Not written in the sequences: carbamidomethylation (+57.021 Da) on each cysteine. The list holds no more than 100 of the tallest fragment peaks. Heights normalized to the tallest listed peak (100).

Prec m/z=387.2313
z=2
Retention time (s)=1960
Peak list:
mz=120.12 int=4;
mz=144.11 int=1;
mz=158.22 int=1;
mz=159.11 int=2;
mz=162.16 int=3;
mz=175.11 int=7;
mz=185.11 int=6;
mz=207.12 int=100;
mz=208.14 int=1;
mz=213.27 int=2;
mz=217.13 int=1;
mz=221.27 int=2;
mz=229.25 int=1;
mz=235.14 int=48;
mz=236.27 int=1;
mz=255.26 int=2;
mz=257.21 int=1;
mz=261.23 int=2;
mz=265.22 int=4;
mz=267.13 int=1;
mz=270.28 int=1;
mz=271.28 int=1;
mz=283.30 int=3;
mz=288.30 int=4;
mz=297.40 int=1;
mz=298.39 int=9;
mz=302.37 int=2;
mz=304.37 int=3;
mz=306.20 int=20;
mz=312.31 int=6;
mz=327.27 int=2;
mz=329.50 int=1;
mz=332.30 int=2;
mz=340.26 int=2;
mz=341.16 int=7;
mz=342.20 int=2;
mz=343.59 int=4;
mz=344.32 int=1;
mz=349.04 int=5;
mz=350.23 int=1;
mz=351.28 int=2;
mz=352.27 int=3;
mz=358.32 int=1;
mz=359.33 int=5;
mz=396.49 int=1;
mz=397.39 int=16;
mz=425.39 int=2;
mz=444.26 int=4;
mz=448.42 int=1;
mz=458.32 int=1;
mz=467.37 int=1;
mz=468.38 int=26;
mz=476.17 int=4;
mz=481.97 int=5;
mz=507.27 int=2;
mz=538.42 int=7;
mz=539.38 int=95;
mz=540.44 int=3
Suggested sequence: SFAAVIR[+10.0083], 99%
Elemental formula: C29[13C]6H58N6[15N]4O9
Calculated monoisotopic mass: 772.4471 Da
Mass error: +1.2 ppm
Matched intensity: 74%
Bonds covered: 5 of 6
Species: Saccharomyces cerevisiae
Fragment assignments: 120.12 immonium F; 185.11 y1; 207.12 a2; 235.14 b2; 288.30 b3-H2O; 298.39 y2; 306.20 b3; 397.39 y3; 468.38 y4; 539.38 y5; 540.44 y5 isotope

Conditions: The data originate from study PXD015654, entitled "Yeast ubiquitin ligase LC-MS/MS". Species: Saccharomyces cerevisiae. Protease used: trypsin. Acquired on LTQ Orbitrap Velos with CID. Fragments were measured at unit resolution, so match them within 0.5 m/z.